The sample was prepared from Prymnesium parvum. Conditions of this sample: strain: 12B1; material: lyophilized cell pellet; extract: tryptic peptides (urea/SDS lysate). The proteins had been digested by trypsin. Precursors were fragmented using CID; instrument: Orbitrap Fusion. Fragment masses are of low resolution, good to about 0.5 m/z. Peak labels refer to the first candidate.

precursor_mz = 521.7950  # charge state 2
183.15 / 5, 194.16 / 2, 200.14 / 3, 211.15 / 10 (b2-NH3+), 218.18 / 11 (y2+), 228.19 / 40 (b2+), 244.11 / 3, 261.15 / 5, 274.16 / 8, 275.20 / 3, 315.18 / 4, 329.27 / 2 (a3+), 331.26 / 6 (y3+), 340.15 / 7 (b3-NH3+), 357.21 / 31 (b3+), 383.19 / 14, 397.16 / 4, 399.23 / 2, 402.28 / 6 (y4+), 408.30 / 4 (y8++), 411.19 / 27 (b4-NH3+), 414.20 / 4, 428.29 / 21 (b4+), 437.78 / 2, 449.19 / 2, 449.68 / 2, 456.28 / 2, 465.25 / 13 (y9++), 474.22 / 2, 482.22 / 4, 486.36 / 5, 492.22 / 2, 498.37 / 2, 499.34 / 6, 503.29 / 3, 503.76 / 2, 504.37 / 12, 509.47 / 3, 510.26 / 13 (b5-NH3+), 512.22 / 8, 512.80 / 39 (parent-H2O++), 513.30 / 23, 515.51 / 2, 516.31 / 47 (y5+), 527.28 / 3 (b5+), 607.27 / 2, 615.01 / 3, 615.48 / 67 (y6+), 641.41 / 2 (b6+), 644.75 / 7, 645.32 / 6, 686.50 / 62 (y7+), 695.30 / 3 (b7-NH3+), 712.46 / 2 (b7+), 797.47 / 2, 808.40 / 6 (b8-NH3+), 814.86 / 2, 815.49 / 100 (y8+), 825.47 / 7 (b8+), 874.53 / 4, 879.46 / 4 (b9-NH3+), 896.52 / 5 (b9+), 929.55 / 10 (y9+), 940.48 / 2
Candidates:
1) LNEAVNALAK (99%)
Mods: none
Chemical formula: C45H79N13O15
Monoisotopic mass: 1041.5819 Da
Explained intensity: 77%
Bonds covered: 9 of 9
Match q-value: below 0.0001
From protein: glycine--tRNA ligase (AB1Y20_018884, A0AB34JPR1)
Location: 679-688
Species: Prymnesium parvum
Neutral mass: 1041.575 Da
Order taken from the database: none